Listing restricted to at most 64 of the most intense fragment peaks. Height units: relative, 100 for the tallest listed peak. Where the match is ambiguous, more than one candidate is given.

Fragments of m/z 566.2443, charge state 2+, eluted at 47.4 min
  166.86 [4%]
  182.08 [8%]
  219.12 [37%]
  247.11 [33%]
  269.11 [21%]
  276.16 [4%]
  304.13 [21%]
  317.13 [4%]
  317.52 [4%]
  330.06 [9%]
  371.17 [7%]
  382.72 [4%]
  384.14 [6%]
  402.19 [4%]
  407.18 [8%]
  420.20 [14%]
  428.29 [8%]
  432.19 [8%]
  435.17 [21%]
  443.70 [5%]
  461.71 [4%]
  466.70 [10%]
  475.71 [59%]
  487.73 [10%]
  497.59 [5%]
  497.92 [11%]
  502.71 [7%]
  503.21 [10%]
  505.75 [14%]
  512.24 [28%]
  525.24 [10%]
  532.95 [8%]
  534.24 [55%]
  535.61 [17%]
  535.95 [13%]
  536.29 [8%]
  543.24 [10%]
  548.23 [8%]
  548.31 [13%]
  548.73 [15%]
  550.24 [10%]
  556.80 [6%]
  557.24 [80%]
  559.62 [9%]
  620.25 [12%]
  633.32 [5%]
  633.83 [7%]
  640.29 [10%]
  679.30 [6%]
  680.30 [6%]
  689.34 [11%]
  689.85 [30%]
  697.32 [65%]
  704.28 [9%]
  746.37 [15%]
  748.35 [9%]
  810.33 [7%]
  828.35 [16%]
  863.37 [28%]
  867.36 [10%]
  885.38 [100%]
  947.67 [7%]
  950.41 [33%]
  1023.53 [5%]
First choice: M(ox)VGMGQKDSY (99%)
Chemical formula: C46H74N12O17S2
Precursor error: +0.4 ppm
Bond coverage: 8 of 9
Observed mass: 1130.474 Da
Residues the ladder does not order: M1-V2
Marked peaks: 219.12 a2+, 247.11 b2+, 269.11 y2+, 304.13 b3+, 317.13 int. MGQ, 371.17 b4-CH4SO+, 384.14 y3+, 407.18 a4+, 432.19 b8++, 435.17 b4+, 466.70 b9-H2O++, 475.71 b9++, 512.24 y4+, 534.24 precursor-CH4SO++, 557.24 precursor-H2O++, 620.25 b6+, 640.29 y5+, 679.30 y6-H2O+, 680.30 y6-NH3+, 697.32 y6+, 748.35 b7+, 810.33 y7-H2O+, 828.35 y7+, 863.37 b8+, 867.36 y8-H2O+, 885.38 y8+, 950.41 b9+

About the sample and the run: The sample material stems from Homo sapiens. Conditions of this sample: material: peripheral blood mononuclear cells; clinical group: acute myeloid leukemia; extract: HLA-bound peptides (immunoprecipitation). There was no protease digestion in this experiment. Frag. method: CID.